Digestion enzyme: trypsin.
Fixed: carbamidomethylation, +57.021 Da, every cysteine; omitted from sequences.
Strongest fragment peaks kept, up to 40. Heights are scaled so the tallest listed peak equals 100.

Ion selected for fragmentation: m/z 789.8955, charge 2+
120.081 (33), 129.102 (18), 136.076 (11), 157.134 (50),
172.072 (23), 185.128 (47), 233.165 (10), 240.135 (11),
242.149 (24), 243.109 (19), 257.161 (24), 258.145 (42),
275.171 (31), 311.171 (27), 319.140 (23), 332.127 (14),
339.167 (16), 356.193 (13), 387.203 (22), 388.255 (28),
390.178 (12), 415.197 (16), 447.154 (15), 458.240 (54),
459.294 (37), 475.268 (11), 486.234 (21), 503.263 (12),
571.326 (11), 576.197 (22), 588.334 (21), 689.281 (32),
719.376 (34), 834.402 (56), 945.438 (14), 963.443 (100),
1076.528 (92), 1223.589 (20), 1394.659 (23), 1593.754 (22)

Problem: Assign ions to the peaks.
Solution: {"imm(F)": 120.081, "y1-18": 129.102, "a2": 157.134, "int GN": 172.072, "b2": 185.128, "b3": 242.149, "int AGN": 243.109, "y2-18": 257.161, "y2-17": 258.145, "y2": 275.171, "int GNF": 319.140, "int MEA": 332.127, "b4-17": 339.167, "b4": 356.193, "y3": 388.255, "int AGNF": 390.178, "int DMEA": 447.154, "y4": 459.294, "a5": 475.268, "b5-17": 486.234, "b5": 503.263, "y5": 588.334, "y6": 719.376, "y7": 834.402, "y8-18": 945.438, "y8": 963.443, "y9": 1076.528, "y10": 1223.589, "y12": 1394.659}

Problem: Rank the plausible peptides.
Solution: LAGNFLEDMEAIQK, 0.99

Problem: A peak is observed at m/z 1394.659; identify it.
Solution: m/z 1394.659: y12, the last 12 residues (GNFLEDMEAIQK), charge 1+.

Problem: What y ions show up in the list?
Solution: y2, y3, y4, y5, y6, y7, y8, y9, y10 and y12.

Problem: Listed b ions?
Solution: b2, b3, b4 and b5.

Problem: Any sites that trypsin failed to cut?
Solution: No.